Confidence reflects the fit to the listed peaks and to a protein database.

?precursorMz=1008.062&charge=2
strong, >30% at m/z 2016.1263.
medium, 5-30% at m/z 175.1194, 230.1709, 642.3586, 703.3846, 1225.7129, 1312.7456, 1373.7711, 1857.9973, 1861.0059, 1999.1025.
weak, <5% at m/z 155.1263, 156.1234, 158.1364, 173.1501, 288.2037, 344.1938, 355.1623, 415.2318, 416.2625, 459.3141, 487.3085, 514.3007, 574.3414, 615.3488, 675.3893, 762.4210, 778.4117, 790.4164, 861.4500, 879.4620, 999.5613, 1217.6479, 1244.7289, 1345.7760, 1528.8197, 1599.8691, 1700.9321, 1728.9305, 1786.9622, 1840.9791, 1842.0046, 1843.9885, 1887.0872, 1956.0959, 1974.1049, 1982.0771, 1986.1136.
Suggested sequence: [+42.0106]-SK[+229.1629]SESPK[+229.1629]EPEQLR
Reliability: 99%
Lower-ranked matches: none in contention
PTMs: acetylation on the N-terminus, a TMT 6/10/11-plex tag on K2 and a TMT 6/10/11-plex tag on K7
Formula: C81[13C]8H149N21[15N]2O29
Theoretical neutral mass: 2014.1101 Da
Bonds covered: 9 of 12
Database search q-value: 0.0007
Precursor neutral mass: 2014.109 Da
Residues whose order the peaks leave open: S1-K2, P6-K7, P9-E10
Fragment annotation: 175.1194 (y1 +R) | 288.2037 (y2 +L) | 416.2625 (y3 +Q) | 642.3586 (y5 +PE) | 1225.7129 (y8 +PK[+229.1629]E) | 1312.7456 (y9 +S) | 1528.8197 (y11 +SE) | 487.3085 (b2 +[+42.0106]-SK[+229.1629]) | 574.3414 (b3 +S) | 703.3846 (b4 +E) | 790.4164 (b5 +S) | 1244.7289 (b7 +PK[+229.1629]) | 1373.7711 (b8 +E) | 1599.8691 (b10 +PE) | 459.3141 (a2) | 675.3893 (a4) | 762.4210 (a5) | 1345.7760 (a8) | 355.1623 (internal PEQ) | 230.1709 (intact tag)

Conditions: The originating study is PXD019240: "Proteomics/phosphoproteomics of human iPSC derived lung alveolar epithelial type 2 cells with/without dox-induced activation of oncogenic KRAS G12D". Derived from Homo sapiens. The protein sample was treated with trypsin for digestion. The instrument in this experiment was Q Exactive HF-X. Processing: isotope clusters collapsed and converted to charge 1; other peaks left as measured.